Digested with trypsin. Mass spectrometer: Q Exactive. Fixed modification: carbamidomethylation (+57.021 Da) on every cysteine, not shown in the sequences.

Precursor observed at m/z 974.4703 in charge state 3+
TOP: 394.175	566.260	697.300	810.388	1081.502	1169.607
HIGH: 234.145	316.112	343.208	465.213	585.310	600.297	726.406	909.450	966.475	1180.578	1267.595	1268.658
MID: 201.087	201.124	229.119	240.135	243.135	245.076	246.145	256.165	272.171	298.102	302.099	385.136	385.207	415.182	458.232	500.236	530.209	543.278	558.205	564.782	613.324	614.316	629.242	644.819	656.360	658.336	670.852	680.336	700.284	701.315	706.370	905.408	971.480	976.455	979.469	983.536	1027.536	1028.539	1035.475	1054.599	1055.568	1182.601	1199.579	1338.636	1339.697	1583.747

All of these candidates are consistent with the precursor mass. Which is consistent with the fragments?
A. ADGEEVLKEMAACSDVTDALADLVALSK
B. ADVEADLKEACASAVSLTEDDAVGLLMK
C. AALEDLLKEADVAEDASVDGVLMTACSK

Chosen: C (AALEDLLKEADVAEDASVDGVLMTACSK). Tally of matched b and y ions: 2 for A, 2 for B and 22 for C.

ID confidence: 90%
Annotated peaks: 201.09 [int(EA)], 201.12 [int(DL-28)], 229.12 [int(DL)], 234.15 [y2], 243.14 [int(LE)], 245.08 [int(ED)], 256.17 [b3], 298.10 [int(EAD-18)], 316.11 [int(EAD)], 385.21 [b4], 394.18 [y3], 415.18 [int(EADV)], 465.21 [y4], 500.24 [b5], 566.26 [y5], 585.31 [b11(2+)], 613.32 [b6], 697.30 [y6], 726.41 [b7], 810.39 [y7], 909.45 [y8], 966.48 [y9], 983.54 [b9], 1081.50 [y10], 1169.61 [b11], 1180.58 [y11], 1267.60 [y12], 1268.66 [b12], 1338.64 [y13], 1339.70 [b13]